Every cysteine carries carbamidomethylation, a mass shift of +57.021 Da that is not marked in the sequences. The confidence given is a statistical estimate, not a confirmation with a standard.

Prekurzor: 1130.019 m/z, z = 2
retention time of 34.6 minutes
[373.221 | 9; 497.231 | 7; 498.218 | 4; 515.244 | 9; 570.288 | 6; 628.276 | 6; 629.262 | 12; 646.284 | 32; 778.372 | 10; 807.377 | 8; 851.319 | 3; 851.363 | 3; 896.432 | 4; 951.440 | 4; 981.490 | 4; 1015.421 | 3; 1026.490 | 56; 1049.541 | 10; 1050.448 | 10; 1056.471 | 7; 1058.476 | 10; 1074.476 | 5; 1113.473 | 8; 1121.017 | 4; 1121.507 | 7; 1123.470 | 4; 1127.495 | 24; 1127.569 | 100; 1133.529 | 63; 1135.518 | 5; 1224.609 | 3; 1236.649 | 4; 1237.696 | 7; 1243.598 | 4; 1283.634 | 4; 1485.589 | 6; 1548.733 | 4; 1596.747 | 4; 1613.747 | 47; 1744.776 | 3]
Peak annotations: 373.221 y3 +PTR, 1243.598 y11, 1613.747 y15, 807.377 y15^2, 1744.776 y16 +M, 515.244 b5, 646.284 b6 +M, 497.231 b5-H2O, 498.218 b5-NH3, 628.276 b6-H2O, 629.262 b6-NH3, 1121.017 parent-H2O^2, 1121.507 parent-NH3^2
Best hit: ESANLMPGSENVSENAQQPTR
Reliability: about even
Other contenders: none
Observed mass: 2258.023 Da

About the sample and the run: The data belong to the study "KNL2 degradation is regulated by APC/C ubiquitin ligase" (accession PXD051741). Taxon: Arabidopsis thaliana. Recorded for this sample: extract: IgG bead affinity purification, in-gel tryptic digest. Peptides were generated by digestion with trypsin. Instrument | maXis.